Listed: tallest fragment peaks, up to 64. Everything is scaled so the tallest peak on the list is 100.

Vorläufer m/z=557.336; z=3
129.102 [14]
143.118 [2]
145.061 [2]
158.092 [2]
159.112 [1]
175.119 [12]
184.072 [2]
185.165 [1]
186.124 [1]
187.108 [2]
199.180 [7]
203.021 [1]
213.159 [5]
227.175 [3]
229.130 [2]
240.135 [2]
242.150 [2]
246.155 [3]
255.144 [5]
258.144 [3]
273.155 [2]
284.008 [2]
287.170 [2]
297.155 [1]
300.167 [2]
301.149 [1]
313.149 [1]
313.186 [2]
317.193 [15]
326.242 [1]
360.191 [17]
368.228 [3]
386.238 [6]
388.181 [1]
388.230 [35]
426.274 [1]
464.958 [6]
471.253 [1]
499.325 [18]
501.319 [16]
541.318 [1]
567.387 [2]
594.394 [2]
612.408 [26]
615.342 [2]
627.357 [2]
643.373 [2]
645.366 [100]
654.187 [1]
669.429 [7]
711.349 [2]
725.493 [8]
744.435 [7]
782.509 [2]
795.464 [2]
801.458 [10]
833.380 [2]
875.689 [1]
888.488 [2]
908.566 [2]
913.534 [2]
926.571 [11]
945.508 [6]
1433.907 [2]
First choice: TGKVIIIGSGVSGLAAAR
Certainty: near certain, 99%
Alternatives: none close
Calculated monoisotopic mass: 1668.9887 Da
Protein: Lysine-specific histone demethylase 1A (KDM1A, O60341)
Taxon: Homo sapiens
Matched peaks:
y1	175.12
y2	246.16
y3	317.19
y4	388.23
y5	501.32
y7	645.37
y8	744.44
y9	801.46
y10	888.49
y11	945.51
b3	287.17
b4	386.24
b5	499.33
b6	612.41
b7	725.49
b8	782.51
b10	926.57
y1-NH3	158.09
y2-NH3	229.13
y3-NH3	300.17
y7-H2O	627.36
b4-H2O	368.23
b6-H2O	594.39
b9-H2O²⁺	426.27
b10-H2O	908.57
int. GS	145.06
int. VS-CO	159.11
int. VI-CO	185.17
int. GK	186.12
int. VS	187.11
int. II-CO	199.18
int. VI	213.16
int. II	227.18
int. IGS-H2O	240.14
int. GLA	242.15
int. IGS	258.14
int. GSGV	301.15
int. GLAA	313.19
int. VII	326.24

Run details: Organism(s): Homo sapiens. The digesting enzyme was trypsin. The peptide ions were fragmented by HCD.